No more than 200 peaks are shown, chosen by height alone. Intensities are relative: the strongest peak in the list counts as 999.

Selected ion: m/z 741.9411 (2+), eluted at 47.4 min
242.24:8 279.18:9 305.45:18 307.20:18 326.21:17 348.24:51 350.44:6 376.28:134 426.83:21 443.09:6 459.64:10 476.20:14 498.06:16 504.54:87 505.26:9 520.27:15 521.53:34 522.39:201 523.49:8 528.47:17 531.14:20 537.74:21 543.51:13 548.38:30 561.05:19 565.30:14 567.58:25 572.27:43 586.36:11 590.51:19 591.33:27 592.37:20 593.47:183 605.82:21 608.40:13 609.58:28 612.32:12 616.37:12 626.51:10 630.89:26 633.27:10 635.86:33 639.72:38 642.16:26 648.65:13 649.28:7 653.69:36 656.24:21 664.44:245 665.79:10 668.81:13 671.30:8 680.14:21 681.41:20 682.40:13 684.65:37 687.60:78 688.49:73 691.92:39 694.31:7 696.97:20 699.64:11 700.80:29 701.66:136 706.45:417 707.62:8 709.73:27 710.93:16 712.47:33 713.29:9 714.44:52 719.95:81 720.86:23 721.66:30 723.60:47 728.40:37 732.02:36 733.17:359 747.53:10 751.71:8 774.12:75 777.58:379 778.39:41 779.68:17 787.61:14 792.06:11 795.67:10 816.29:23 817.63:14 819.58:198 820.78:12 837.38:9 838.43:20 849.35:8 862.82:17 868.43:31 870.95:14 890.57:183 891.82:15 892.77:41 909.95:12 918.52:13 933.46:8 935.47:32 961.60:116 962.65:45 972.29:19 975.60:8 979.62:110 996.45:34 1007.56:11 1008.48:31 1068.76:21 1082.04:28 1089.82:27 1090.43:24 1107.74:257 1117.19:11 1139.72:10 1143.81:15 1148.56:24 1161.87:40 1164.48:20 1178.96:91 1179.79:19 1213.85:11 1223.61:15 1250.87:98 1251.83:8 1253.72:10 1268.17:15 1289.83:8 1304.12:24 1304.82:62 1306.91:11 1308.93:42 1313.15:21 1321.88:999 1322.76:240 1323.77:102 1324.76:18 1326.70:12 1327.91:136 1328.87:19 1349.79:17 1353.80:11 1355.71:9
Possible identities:
1. [TMTpro]-AQSDLAAK[TMTpro]A	99%
Modified residues: a TMTpro tag on the N-terminus and a TMTpro tag on K8; Chemical formula: C52[13C]14H113N13[15N]4O20; Calculated monoisotopic mass: 1481.8699 Da; Matched intensity: 40%; Bonds covered: 7 of 8; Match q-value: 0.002; Organism: Streptomyces venezuelae; Precursor neutral mass: 1481.868 Da; Cleavage: one end was not made by the enzyme; Order not fixed by the main ion series: K8-A9
Ions assigned: b4 = 706.45; y5 = 777.58; prec-H2O++ = 733.17; y8 = 1107.74; y4 = 664.44; y2 = 522.39; b5 = 819.58; y3 = 593.47; b6 = 890.57; b1 = 376.28; b7 = 961.60; y7 = 979.62; b2 or y2-H2O = 504.54; a1 = 348.24; y5 isotope = 778.39; b3 = 591.33; b4 isotope = 707.62; y2 isotope = 523.49

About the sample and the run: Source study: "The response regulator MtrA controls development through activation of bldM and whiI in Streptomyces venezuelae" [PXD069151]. Organism: Streptomyces venezuelae. Conditions of this sample: strain: NRRL B-65442; material: mycelium from agar colonies; time: 5 days; mixed channels: wild type and mtrA deletion, each on MYM agar and R2YE agar; genome: NZ_CP018074.1. Cleavage enzyme: trypsin. How were the spectra acquired? On Orbitrap Eclipse, using CID. Fragment m/z values are accurate only to about 0.5.